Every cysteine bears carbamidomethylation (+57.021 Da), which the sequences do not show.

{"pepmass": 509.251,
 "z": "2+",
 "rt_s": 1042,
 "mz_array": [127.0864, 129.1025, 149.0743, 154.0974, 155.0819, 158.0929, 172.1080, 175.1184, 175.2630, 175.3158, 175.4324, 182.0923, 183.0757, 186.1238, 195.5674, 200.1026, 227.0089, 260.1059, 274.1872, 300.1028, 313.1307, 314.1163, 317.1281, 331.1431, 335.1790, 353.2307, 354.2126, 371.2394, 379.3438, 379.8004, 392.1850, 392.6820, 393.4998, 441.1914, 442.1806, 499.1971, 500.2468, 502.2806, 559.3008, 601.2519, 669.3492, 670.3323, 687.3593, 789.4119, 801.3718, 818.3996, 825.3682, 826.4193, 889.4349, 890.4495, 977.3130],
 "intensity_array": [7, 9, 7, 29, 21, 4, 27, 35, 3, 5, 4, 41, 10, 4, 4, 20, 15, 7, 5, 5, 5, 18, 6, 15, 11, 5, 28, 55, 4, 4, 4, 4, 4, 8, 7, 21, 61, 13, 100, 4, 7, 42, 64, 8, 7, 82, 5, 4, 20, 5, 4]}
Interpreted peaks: y(1)-NH3 (158.0929), a(2) (172.1080), y(1) (175.1184), b(2)-H2O (182.0923), b(2)-NH3 (183.0757), b(2) (200.1026), int MQ (260.1059), y(2) (274.1872), b(3)-H2O (313.1307), b(3)-NH3 (314.1163), int MQG (317.1281), b(3) (331.1431), y(3)-H2O (353.2307), y(3)-NH3 (354.2126), y(3) (371.2394), b(4)-H2O (441.1914), b(5)-NH3 (499.1971), prec-H2O 2+ (500.2468), y(4) (502.2806), y(5) (559.3008), y(6)-NH3 (670.3323), y(6) (687.3593), y(7)-NH3 (801.3718), y(7) (818.3996), b(8)-H2O (825.3682), y(8) (889.4349)
Top hit: QAMQGMPVR
ID confidence: 0.99
Runners-up: -
Calculated monoisotopic mass: 1016.4896 Da
Intensity explained: 79%
Bonds covered: 8 of 8
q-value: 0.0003
Source protein: Metastasis-associated protein MTA3 (MTA3, Q9BTC8)
Location: 445-453
Precursor neutral mass: 1016.487 Da

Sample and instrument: Species: Homo sapiens. Enzymatic digestion was performed using trypsin. MS instrument: Orbitrap Exploris 480 | fragmentation: HCD.